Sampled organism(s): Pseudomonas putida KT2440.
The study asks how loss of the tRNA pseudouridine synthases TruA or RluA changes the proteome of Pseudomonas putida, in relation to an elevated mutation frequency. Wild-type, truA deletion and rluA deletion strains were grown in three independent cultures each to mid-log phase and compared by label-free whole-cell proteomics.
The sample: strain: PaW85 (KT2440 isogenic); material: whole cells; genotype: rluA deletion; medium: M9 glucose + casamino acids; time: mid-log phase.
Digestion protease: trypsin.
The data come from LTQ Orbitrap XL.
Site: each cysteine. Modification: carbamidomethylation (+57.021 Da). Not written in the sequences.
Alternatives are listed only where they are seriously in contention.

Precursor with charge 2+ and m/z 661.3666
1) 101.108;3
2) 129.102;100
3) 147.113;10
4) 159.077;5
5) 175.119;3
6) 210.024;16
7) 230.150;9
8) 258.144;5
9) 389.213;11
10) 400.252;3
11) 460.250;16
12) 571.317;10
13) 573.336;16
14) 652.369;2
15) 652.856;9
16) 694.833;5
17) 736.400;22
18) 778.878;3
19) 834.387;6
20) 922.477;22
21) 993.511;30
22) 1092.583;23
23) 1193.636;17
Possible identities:
  KTVAWYLANQK: 0.99
Modified residues: none
Precursor mass error: -0.3 ppm
Intensity explained: 86%
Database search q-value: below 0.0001
Taxon: Pseudomonas putida
Neutral mass: 1320.719 Da
Identified fragments: 147.113 (y1), 389.213 (y3), 460.250 (y4), 573.336 (y5), 736.400 (y6), 922.477 (y7), 993.511 (y8), 1092.583 (y9), 1193.636 (y10), 230.150 (b2), 400.252 (b4), 129.102 (y1-H2O), 258.144 (y2-NH3), 101.108 (a1), 652.369 (precursor-H2O++), 652.856 (precursor-NH3++)